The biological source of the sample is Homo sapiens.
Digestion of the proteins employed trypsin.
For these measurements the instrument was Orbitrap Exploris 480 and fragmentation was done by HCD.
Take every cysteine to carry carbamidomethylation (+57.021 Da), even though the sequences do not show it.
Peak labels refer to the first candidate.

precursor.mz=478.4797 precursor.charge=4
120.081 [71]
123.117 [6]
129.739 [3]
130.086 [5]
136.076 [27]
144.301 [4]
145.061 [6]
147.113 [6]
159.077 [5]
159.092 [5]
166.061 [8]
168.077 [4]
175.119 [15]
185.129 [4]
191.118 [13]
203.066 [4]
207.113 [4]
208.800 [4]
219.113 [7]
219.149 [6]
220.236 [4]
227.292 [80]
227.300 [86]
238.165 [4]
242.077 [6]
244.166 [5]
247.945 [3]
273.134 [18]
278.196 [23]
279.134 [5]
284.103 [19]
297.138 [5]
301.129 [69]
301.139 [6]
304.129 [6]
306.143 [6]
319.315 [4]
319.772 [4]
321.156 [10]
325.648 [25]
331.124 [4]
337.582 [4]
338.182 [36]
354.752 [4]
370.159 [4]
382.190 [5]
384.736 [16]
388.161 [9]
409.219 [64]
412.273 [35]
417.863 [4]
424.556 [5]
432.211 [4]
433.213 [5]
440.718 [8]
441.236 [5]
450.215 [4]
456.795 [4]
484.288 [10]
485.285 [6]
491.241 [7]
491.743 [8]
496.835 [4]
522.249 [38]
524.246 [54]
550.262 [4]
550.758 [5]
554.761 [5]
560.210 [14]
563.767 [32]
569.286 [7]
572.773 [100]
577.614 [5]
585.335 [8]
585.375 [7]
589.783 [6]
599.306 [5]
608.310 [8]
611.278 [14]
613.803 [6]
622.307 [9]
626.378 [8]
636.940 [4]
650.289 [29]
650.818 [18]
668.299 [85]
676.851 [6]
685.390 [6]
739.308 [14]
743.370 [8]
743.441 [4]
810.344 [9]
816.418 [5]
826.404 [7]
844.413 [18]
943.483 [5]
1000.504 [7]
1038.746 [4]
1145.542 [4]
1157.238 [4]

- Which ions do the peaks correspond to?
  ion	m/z
y1	175.119
y2	338.182
y3	409.219
y4	524.246
y5	611.278
y5++	306.143
y6	668.299
b2	301.129
b3	388.161
b5	560.210
b9++	522.249
b10++	572.773
b11++	622.307
b12++	650.818
y2-NH3	321.156
y5-H2O++	297.138
y6-H2O	650.289
y6-H2O++	325.648
b10-H2O++	563.767
a2	273.134
int. SG	145.061
int. SD	203.066
int. GSDA	331.124
int. DVRL	484.288
immonium Y	136.076

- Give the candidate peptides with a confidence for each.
  - YHSGDVRLDTVGSDAYR (very strong)

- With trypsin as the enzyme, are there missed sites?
  Missed sites: 1, after R7.

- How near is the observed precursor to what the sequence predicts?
  The calculated m/z comes out at 478.4802, for an error of -1.1 ppm.

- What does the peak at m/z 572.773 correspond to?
  The annotation at m/z 572.773 is b10++, which stands for the first 10 residues (YHSGDVRLDT), charge 2+.